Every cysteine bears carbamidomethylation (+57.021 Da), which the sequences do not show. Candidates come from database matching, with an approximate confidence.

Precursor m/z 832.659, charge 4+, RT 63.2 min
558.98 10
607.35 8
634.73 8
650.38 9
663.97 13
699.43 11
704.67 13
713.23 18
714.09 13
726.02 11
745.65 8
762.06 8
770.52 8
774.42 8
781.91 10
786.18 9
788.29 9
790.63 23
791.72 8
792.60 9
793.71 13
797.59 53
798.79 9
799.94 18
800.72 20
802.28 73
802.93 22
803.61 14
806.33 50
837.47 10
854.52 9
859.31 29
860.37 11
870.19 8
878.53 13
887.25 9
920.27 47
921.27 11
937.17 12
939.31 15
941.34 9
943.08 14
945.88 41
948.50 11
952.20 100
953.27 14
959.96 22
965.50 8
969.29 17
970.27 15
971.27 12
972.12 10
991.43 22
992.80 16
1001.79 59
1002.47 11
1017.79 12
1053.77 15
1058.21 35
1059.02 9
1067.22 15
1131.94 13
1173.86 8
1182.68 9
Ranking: {"GIWHNNDKTFLVWINEEDHTRVISM(+15.99)EK": "99%"}
Modified residues: oxidation on M25; Monoisotopic mass: 3326.6142 Da; Bond coverage: 10 of 26; Taxon: Gallus gallus
Peak annotations: 663.97 = b11^2+, 745.65 = y12^2+, 797.59 = b13-H2O^2+, 802.28 = y13^2+, 806.33 = b13^2+, 837.47 = b7, 878.53 = y7, 920.27 = b15^2+, 945.88 = y23^3+, 952.20 = y15^2+, 965.50 = b8, 1001.79 = y16^2+, 1058.21 = y17^2+

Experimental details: Taxonomy: Gallus gallus. The sample: material: spermatozoa. Enzyme used for proteolysis: trypsin. Instrument: LTQ Orbitrap Velos. Expect fragment mass errors of up to 0.5 m/z.